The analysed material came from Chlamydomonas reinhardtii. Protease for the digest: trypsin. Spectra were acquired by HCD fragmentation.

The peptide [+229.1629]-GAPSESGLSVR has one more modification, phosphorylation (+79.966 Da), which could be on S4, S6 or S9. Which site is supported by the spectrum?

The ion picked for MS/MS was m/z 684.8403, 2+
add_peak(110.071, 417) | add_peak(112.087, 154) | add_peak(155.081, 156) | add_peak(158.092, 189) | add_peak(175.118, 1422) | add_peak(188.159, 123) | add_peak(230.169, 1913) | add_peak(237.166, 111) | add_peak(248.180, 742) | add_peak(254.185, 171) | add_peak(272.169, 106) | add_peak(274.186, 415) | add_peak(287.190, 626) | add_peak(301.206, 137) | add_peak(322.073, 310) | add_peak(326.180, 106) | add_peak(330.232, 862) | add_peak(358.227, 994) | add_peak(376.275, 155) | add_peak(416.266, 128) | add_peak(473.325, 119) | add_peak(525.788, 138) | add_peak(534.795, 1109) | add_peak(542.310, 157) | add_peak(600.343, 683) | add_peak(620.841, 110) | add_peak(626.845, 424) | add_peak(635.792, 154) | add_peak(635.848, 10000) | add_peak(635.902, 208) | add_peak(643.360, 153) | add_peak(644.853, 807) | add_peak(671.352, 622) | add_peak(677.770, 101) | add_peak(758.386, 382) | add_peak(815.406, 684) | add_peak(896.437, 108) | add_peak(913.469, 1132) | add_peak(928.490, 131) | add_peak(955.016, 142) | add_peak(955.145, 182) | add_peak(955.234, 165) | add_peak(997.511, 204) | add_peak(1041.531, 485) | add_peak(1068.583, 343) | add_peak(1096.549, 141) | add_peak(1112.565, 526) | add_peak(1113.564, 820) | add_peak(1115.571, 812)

S9 fits b6 at 758.386, b7 at 815.406 and b8 at 928.490; the alternative, S6, fails to. Looking at b5 at 671.352, b6 at 758.386 and b7 at 815.406, the match is with S9, not with S4. The modification is on S9: [+229.1629]-GAPSESGLS[+79.9663]VR.

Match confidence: 99%
Interpreted peaks: 112.087 is imm R-17, 158.092 is y1-17, 175.118 is y1, 230.169 is whole tag, 274.186 is y2, 287.190 is b1, 330.232 is a2, 358.227 is b2, 542.310 is b4, 600.343 is y6-98, 635.848 is p-98^2, 643.360 is a5, 671.352 is b5, 758.386 is b6, 815.406 is b7, 913.469 is y9-98, 928.490 is b8, 997.511 is b9-98